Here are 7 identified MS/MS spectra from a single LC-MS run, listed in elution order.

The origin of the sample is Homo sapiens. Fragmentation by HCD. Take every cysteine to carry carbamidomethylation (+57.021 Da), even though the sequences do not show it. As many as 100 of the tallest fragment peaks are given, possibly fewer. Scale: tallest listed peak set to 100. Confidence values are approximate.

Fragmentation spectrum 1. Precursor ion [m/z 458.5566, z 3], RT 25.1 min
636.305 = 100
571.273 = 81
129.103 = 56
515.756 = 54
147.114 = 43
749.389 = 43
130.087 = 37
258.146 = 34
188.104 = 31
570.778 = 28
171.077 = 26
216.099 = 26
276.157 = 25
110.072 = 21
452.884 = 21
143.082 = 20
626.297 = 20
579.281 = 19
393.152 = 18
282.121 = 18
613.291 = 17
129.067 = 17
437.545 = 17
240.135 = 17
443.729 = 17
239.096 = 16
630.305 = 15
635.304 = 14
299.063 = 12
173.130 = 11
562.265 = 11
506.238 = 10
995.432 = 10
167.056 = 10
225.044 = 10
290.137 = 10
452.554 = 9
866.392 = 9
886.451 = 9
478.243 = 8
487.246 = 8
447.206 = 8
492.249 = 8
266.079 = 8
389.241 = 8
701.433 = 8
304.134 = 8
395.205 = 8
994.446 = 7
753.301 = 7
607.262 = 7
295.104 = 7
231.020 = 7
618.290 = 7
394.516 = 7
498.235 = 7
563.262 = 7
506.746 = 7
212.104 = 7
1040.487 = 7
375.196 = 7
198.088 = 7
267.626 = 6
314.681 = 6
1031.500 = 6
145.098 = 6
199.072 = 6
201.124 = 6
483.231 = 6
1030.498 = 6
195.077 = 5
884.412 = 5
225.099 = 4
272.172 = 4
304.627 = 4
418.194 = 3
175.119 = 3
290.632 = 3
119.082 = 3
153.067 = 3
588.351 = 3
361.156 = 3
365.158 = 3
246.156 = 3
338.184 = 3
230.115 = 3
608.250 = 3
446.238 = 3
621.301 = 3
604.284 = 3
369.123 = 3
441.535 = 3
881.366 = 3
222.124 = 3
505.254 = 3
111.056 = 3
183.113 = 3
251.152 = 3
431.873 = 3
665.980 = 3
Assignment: NTQGSHVTMRDK
Certainty: 0.90
Precursor mass error: -2.7 ppm
Cleavages seen: 7 of 11
Order not shown by the fragments: V7-D11
Marked peaks:
571.273 y10-NH3²⁺
129.103 y1-H2O
515.756 y9²⁺
147.114 y1
749.389 y6
130.087 y1-NH3
188.104 a2
570.778 y10-H2O²⁺
216.099 b2
110.072 H immonium
452.884 parent-NH3³⁺
443.729 y7²⁺
630.305 y11²⁺
452.554 parent-H2O³⁺
886.451 y7
478.243 y8-H2O²⁺
487.246 y8²⁺
304.134 b6-H2O²⁺
607.262 b6-H2O
506.746 y9-H2O²⁺
375.196 y6²⁺
198.088 b2-H2O
1031.500 y9 isotope
199.072 b2-NH3
1030.498 y9
304.627 b6-NH3²⁺
608.250 b6-NH3
621.301 y11-H2O²⁺

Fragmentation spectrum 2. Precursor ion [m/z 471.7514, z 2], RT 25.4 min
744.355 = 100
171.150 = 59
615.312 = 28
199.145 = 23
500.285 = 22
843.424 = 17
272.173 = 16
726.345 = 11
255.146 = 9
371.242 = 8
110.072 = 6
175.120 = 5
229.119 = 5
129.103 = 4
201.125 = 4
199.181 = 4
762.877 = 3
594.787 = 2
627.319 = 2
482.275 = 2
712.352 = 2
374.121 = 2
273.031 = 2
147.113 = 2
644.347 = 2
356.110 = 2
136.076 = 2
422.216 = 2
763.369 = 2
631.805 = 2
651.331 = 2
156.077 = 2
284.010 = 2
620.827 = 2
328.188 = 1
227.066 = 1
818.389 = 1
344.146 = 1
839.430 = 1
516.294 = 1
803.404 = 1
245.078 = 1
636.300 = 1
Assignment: VVEDEVPR
Certainty: 0.99
Precursor mass error: +6.8 ppm
Cleavages seen: 7 of 7
Protein match: SH3 domain-binding protein 5-like (SH3BP5L, Q7L8J4)
Position in protein: 22-29
Order not shown by the fragments: none
Marked peaks:
744.355 y6
171.150 a2
615.312 y5
199.145 b2
500.285 y4
843.424 y7
272.173 y2
726.345 y6-H2O
255.146 y2-NH3
371.242 y3
175.120 y1
229.119 internal VE
201.125 internal VE-CO
482.275 y4-H2O
374.121 internal EDE
356.110 internal EDE-H2O
422.216 y7²⁺
328.188 b3
227.066 internal ED-H2O
344.146 internal VED
245.078 internal ED

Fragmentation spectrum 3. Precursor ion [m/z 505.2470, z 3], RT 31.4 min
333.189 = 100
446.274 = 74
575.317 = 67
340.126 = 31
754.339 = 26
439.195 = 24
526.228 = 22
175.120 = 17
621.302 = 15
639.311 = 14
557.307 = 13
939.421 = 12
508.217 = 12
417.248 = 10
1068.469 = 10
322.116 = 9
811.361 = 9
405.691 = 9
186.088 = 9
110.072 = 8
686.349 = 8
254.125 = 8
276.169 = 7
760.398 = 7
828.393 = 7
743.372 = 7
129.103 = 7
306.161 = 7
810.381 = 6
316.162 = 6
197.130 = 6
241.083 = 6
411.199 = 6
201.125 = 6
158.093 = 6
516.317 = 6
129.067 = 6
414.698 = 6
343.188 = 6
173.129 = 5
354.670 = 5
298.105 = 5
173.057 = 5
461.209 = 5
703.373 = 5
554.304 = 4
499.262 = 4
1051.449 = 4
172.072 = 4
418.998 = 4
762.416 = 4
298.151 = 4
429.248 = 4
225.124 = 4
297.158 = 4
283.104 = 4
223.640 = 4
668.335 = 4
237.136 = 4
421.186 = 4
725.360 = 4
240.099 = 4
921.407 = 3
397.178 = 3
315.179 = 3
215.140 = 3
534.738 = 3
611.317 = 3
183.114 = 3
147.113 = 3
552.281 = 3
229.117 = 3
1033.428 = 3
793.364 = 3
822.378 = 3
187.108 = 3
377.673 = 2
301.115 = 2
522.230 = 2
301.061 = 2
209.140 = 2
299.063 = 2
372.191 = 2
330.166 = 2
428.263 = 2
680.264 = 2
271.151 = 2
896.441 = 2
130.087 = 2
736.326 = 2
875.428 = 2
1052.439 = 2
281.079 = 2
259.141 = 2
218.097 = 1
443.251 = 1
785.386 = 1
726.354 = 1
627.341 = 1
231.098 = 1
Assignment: SDHVSLDGQELGTR
Certainty: 0.99
Precursor mass error: +1.5 ppm
Cleavages seen: 11 of 13
Protein match: SH3 domain-binding protein 5-like (SH3BP5L, Q7L8J4)
Position in protein: 358-371
Order not shown by the fragments: S1-H3
Marked peaks:
333.189 y3
446.274 y4
575.317 y5
340.126 b3
754.339 b7
439.195 b4
526.228 b5
175.120 y1
621.302 b6-H2O
639.311 b6
557.307 y5-H2O
939.421 b9
508.217 b5-H2O
1068.469 b10
322.116 b3-H2O
811.361 b8
186.088 internal GQ
110.072 H immonium
686.349 y6-NH3
276.169 y2
760.398 y7
743.372 y7-NH3
316.162 y3-NH3
411.199 a4
201.125 internal SL
158.093 y1-NH3
343.188 y6-H2O²⁺
173.129 internal SL-CO
173.057 internal DG
461.209 b9-H2O²⁺
703.373 y6
429.248 y4-NH3
223.640 y4²⁺
237.136 internal HV
421.186 b4-H2O
921.407 b9-H2O
397.178 b8-H2O²⁺
315.179 y3-H2O
534.738 b10²⁺
611.317 a6
183.114 internal SL-H2O
229.117 internal LD
187.108 internal VS
377.673 b7²⁺
301.115 internal DGQ
209.140 internal HV-CO
372.191 y7-NH3²⁺
428.263 y4-H2O
736.326 b7-H2O
875.428 y8
259.141 y2-NH3

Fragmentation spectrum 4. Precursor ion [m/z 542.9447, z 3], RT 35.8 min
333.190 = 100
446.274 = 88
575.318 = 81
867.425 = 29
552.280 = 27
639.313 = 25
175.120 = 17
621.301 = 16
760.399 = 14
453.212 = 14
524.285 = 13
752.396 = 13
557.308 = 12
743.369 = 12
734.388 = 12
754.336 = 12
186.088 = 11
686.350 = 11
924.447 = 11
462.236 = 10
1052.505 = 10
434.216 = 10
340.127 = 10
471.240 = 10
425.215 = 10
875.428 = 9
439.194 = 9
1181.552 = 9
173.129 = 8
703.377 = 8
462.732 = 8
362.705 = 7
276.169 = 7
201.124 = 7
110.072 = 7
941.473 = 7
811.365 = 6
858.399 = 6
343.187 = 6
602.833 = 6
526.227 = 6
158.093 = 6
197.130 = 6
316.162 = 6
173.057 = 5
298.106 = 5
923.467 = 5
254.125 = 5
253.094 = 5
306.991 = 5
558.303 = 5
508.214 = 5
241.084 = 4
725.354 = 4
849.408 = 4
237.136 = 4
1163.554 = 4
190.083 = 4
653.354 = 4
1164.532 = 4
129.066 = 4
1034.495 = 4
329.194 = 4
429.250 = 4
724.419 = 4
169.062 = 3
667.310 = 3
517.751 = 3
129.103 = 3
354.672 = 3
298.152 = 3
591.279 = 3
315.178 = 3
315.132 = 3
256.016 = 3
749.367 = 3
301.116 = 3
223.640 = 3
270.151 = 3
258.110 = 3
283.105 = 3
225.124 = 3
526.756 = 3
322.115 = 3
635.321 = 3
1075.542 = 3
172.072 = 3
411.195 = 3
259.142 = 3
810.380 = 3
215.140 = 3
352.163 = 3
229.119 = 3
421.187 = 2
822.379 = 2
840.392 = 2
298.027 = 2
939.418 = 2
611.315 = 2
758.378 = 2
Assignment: LSDHVSLDGQELGTR
Certainty: 0.99
Precursor mass error: +7.0 ppm
Cleavages seen: 12 of 14
Protein match: SH3 domain-binding protein 5-like (SH3BP5L, Q7L8J4)
Position in protein: 357-371
Order not shown by the fragments: L1-S2, D3-H4
Marked peaks:
333.190 y3
446.274 y4
575.318 y5
867.425 b8
552.280 b5
639.313 b6
175.120 y1
621.301 b6-H2O
760.399 y7
453.212 b4
524.285 a5
752.396 b7
557.308 y5-H2O
743.369 y7-NH3
734.388 b7-H2O
186.088 internal GQ
686.350 y6-NH3
924.447 b9
1052.505 b10
434.216 b8²⁺
340.127 internal SDH
425.215 b8-H2O²⁺
875.428 y8
439.194 internal SDHV
1181.552 b11
173.129 a2
703.377 y6
462.732 b9²⁺
276.169 y2
201.124 b2
110.072 H immonium
858.399 y8-NH3
343.187 y6-H2O²⁺
158.093 y1-NH3
316.162 y3-NH3
173.057 internal DG
253.094 internal DH
849.408 b8-H2O
237.136 internal HV
1164.532 b11-NH3
1034.495 b10-H2O
429.250 y4-NH3
517.751 b10-H2O²⁺
591.279 b11²⁺
315.178 y3-H2O
315.132 internal GQE
301.116 internal DGQ
223.640 y4²⁺
258.110 internal QE
526.756 b10²⁺
322.115 internal SDH-H2O
1075.542 y10
259.142 y2-NH3
352.163 internal DHV
229.119 internal LD
611.315 a6

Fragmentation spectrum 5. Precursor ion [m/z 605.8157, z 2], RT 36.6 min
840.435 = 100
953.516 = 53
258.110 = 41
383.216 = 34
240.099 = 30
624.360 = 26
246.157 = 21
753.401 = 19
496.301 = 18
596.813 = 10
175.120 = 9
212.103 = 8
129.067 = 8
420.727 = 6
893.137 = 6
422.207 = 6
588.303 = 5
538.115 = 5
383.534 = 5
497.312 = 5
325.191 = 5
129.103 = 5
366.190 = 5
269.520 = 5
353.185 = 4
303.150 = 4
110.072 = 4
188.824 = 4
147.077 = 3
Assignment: EQISEQIHAR
Certainty: 0.99
Precursor mass error: +5.5 ppm
Cleavages seen: 8 of 9
Protein match: SH3 domain-binding protein 5-like (SH3BP5L, Q7L8J4)
Position in protein: 265-274
Order not shown by the fragments: E1-Q2
Marked peaks:
840.435 y7
953.516 y8
258.110 b2
383.216 y3
240.099 b2-H2O
624.360 y5
246.157 y2
753.401 y6
496.301 y4
596.813 parent-H2O²⁺
175.120 y1
366.190 y3-NH3
353.185 b3-H2O
110.072 H immonium

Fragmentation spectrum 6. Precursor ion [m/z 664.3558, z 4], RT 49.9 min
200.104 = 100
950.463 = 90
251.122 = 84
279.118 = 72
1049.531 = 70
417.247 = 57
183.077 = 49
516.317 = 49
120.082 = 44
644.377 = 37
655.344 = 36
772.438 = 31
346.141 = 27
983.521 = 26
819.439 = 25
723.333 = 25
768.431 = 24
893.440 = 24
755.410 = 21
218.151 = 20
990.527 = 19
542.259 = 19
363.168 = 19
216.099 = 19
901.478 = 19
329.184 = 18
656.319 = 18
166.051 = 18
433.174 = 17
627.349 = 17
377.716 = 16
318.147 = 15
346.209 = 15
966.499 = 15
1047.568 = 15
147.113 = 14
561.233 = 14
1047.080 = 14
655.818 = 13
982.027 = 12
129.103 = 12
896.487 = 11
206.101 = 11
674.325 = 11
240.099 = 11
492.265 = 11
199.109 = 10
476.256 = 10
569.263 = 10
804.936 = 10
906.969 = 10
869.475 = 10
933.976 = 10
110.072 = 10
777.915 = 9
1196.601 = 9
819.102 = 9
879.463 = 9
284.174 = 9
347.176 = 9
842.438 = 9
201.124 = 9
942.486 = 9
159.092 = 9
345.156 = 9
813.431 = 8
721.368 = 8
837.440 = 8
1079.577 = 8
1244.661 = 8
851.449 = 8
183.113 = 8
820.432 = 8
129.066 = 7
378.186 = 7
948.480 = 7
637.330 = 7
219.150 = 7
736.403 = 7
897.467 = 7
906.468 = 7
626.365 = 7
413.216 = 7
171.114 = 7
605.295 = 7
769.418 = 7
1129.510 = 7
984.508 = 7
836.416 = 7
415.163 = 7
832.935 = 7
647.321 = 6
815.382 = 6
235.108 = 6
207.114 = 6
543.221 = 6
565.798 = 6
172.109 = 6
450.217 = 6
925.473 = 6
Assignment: FSQILEEHKAKVTELEQQVAQAK
Certainty: 0.90
Precursor mass error: -5.1 ppm
Cleavages seen: 13 of 22
Protein match: SH3 domain-binding protein 5-like (SH3BP5L, Q7L8J4)
Position in protein: 232-254
Order not shown by the fragments: F1-S2, L5-A10, K11-V12, T13-L15
Marked peaks:
417.247 y4
516.317 y5
120.082 F immonium
644.377 y6
772.438 y7
346.141 b3-NH3
755.410 y7-NH3
218.151 y2
363.168 b3
901.478 y8
329.184 y3-NH3
627.349 y6-NH3
346.209 y3
147.113 y1
129.103 y1-H2O
476.256 b4
110.072 H immonium
201.124 y2-NH3
345.156 b3-H2O
1244.661 y11
736.403 y13²⁺
235.108 b2
207.114 a2

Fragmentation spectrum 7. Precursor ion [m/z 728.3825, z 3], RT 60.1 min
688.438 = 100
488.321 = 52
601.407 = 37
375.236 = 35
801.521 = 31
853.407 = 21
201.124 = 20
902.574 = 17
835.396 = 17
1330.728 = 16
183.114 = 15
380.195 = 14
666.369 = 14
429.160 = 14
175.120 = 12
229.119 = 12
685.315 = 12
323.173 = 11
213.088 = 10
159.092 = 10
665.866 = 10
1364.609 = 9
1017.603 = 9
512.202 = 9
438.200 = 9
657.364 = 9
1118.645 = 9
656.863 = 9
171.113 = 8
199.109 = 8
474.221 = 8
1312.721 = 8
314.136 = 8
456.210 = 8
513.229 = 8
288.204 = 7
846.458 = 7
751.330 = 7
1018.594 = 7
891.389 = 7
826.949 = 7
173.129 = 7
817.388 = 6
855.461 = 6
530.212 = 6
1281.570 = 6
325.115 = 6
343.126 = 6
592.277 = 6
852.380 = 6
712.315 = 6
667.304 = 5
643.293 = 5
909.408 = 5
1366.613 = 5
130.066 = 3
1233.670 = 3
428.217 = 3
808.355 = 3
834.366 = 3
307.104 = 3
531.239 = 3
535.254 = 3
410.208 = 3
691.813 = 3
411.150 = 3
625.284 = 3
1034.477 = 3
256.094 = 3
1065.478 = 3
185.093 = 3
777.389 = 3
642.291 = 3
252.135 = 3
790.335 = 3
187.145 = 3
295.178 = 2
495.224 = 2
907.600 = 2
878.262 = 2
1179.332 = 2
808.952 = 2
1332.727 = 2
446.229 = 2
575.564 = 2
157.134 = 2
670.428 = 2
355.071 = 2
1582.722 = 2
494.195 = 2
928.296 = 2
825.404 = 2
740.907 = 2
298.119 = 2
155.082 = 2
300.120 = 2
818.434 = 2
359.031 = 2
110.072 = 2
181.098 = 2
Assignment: EGSSLGPGPAPDTDTLSLLSLR
Certainty: 0.99
Precursor mass error: +6.4 ppm
Cleavages seen: 15 of 21
Protein match: SH3 domain-binding protein 5-like (SH3BP5L, Q7L8J4)
Position in protein: 318-339
Order not shown by the fragments: E1-L5, P7-G8, P9-A10
Marked peaks:
688.438 y6
488.321 y4
601.407 y5
375.236 y3
801.521 y7
853.407 b10
201.124 internal SL
902.574 y8
835.396 b10-H2O
1330.728 y12
183.114 internal SL-H2O
666.369 y12²⁺ isotope
429.160 internal PDTD
175.120 y1
685.315 b8
323.173 internal PGPA
213.088 internal PD
665.866 y12²⁺
1364.609 b15-H2O
1017.603 y9
657.364 y12-H2O²⁺ isotope
1118.645 y10
656.863 y12-H2O²⁺
171.113 internal LG
474.221 b5
1312.721 y12-H2O
314.136 internal PDT
456.210 b5-H2O
513.229 b6-H2O
288.204 y2
846.458 y17-H2O²⁺
826.949 y16²⁺
173.129 internal SL-CO
855.461 y17²⁺
530.212 internal PDTDT
1281.570 b14
343.126 b4-H2O
667.304 b8-H2O
643.293 internal PDTDTL
1233.670 y11
531.239 b6
535.254 internal PGPAPD
256.094 b3-H2O
1065.478 b12
185.093 internal PD-CO
252.135 internal PGP
446.229 a5
670.428 y6-H2O
1582.722 b17
740.907 y14-H2O²⁺
155.082 internal GP
818.434 y16-NH3²⁺